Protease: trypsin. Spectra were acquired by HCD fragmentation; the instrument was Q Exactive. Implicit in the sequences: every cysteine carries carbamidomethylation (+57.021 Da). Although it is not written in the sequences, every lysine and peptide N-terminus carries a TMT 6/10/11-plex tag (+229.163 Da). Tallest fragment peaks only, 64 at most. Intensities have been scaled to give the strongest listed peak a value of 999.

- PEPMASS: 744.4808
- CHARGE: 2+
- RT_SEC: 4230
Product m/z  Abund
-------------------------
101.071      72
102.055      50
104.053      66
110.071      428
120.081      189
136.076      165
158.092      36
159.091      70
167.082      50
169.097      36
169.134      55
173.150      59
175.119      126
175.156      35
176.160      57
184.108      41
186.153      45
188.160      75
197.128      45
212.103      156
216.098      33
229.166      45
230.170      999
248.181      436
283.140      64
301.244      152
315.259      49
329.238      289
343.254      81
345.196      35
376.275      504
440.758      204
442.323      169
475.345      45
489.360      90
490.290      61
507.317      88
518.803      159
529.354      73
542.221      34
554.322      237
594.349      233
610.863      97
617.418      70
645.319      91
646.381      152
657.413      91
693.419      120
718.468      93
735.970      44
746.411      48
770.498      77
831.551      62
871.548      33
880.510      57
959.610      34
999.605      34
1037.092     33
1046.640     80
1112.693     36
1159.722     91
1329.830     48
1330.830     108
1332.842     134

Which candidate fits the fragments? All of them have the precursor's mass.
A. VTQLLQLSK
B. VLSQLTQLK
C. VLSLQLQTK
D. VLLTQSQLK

Best fit: B

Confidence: confident
Fragment ions: 376.275: y1; 489.360: y2; 617.418: y3; 718.468: y4; 831.551: y5; 959.610: y6; 1046.640: y7; 1159.722: y8; 329.238: b1; 442.323: b2; 529.354: b3; 657.413: b4; 770.498: b5; 871.548: b6; 999.605: b7; 1112.693: b8; 301.244: a1; 735.970: precursor-17^2; 101.071: imm Q; 230.170: whole tag